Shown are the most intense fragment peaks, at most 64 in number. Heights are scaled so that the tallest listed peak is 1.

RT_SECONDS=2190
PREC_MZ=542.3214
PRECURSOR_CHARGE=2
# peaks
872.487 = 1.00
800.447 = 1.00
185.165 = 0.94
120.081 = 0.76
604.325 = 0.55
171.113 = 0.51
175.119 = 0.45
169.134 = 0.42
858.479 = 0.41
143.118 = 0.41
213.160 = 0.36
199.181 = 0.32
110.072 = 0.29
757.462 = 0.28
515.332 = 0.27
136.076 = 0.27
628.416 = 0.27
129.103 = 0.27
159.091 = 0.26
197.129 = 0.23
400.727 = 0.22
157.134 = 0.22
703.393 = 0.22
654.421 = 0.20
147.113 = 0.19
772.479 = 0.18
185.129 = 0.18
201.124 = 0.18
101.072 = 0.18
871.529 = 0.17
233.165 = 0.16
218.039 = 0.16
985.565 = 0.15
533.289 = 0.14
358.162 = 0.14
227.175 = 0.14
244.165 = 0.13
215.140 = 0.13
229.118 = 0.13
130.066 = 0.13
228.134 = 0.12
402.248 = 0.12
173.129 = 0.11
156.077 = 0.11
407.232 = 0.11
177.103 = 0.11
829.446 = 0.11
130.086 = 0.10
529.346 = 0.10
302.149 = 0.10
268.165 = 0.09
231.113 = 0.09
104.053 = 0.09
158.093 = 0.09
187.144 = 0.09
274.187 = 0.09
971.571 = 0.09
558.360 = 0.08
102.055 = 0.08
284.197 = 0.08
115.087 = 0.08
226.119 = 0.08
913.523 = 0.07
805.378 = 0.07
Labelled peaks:
  175.119 y(1) +R
  533.289 y(5)
  604.325 y(6) +A
  703.393 y(7) +V
  800.447 y(8) +P
  400.727 y(8)^2
  913.523 y(9) +I
  171.113 b(2) +AV
  284.197 b(3) +I
  158.093 y(1)-NH3
  143.118 a(2)
  228.134 int(VAG)
  268.165 int(PVA)
  104.053 Imm-M
Interpretation: AVIPVAGLGMR
Conf.: almost certain
Mods: none | Theoretical neutral mass: 1082.6270 Da | Error: +1.1 ppm | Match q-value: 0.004 | Measured neutral mass: 1082.628 Da

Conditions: Protease for the digest: trypsin. MS/MS acquired on Q Exactive.